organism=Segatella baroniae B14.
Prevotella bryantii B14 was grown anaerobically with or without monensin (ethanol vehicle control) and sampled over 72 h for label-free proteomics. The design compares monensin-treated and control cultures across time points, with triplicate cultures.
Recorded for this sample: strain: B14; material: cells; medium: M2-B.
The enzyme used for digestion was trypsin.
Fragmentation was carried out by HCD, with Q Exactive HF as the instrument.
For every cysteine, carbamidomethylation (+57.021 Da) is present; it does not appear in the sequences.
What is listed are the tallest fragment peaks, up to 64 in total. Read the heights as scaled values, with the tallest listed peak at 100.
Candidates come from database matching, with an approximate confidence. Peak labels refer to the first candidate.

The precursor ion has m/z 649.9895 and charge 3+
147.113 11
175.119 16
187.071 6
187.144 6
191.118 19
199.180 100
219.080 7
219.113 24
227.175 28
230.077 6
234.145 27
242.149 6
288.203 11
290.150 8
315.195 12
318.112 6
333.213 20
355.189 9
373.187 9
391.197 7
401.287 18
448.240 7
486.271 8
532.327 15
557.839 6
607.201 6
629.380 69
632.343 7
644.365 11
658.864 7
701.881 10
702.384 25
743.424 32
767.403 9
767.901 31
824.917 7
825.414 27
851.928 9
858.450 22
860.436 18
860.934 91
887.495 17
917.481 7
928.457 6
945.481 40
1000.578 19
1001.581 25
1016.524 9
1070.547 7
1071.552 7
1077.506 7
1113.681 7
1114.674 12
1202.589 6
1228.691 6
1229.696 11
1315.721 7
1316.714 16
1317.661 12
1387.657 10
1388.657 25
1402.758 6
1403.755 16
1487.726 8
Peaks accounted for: 175.119: y1; 191.118: a2; 219.113: b2; 288.203: y2; 290.150: b3; 315.195: y5^2+; 373.187: b4-H2O; 391.197: b4; 401.287: y3; 486.271: b5-H2O; 532.327: y4; 629.380: y5; 632.343: b6; 743.424: y6; 858.450: y7; 928.457: y8-NH3; 945.481: y8; 1016.524: y9
Best hit: FAATLQADNASDNPMLIR
Conf.: 0.99
Alternative assignments: -
Molecular formula: C83H134N24O28S
Calculated mass: 1946.9520 Da
Backbone bonds with an ion: 13 of 17
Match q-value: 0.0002
Source protein: prolyl oligopeptidase (pep, D8DUI0)
Taxon: Segatella baroniae
Precursor neutral mass: 1946.947 Da
Residues whose order the peaks leave open: F1-A2, L5-Q6, A7-N9
Apparently also in the isolation window: LIADMSSDILSRPVDVSK, 3+, precursor 649.35. Ions: 147.113: y1; 227.175: b2; 234.145: y2; 333.213: y3; 448.240: y4; 644.365: y6; 887.495: y8; 1000.578: y9; 1228.691: y11; 1315.721: y12; 1402.758: y13